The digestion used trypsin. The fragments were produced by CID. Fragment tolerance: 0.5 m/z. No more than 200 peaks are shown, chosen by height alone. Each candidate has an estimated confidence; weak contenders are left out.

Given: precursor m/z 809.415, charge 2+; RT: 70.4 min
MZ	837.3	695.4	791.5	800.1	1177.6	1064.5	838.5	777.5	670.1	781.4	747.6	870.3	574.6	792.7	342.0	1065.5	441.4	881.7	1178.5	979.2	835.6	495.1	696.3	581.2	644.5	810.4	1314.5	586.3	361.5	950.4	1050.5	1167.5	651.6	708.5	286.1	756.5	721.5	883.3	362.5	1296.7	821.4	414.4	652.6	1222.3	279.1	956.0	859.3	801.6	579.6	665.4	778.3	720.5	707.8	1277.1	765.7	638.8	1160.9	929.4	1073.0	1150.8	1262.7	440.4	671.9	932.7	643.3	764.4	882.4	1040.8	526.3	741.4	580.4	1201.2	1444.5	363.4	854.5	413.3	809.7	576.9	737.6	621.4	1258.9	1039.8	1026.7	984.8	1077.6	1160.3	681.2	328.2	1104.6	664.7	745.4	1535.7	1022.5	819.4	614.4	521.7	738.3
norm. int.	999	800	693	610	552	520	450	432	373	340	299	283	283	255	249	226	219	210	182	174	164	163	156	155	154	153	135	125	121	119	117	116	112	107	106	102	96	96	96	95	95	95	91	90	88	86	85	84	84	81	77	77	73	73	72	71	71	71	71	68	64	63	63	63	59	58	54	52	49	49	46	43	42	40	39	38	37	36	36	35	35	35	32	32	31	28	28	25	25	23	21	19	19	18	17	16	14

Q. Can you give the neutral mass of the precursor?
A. Mass (neutral) 1616.815 Da, computed as (m/z − 1.00728) × 2.

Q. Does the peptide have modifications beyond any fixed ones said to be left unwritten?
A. The answer is yes: oxidation on M11.

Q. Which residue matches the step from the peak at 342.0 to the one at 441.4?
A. Between the peaks lies a gap of 99.4, matching valine (V), for which the residue mass is 99.1.

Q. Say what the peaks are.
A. 837.3 -> y6 | 695.4 -> y11++ | 800.1 -> prec-H2O++ | 1177.6 -> y9 | 1064.5 -> y8 | 781.4 -> b7 | 342.0 -> b3 | 1065.5 -> y8 iso1 | 441.4 -> b4 | 1178.5 -> y9 iso1 | 1314.5 -> b11 | 950.4 -> y7 | 1167.5 -> b10 | 708.5 -> y5 | 286.1 -> y2-H2O | 1296.7 -> b11-H2O | 638.8 -> y10++ | 764.4 -> b7-NH3 | 526.3 -> a5 | 413.3 -> a4 | 1022.5 -> b9-NH3 | 819.4 -> y6-H2O

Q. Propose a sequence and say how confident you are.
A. DILVLNLEEQM[Oxidation]ER - 99%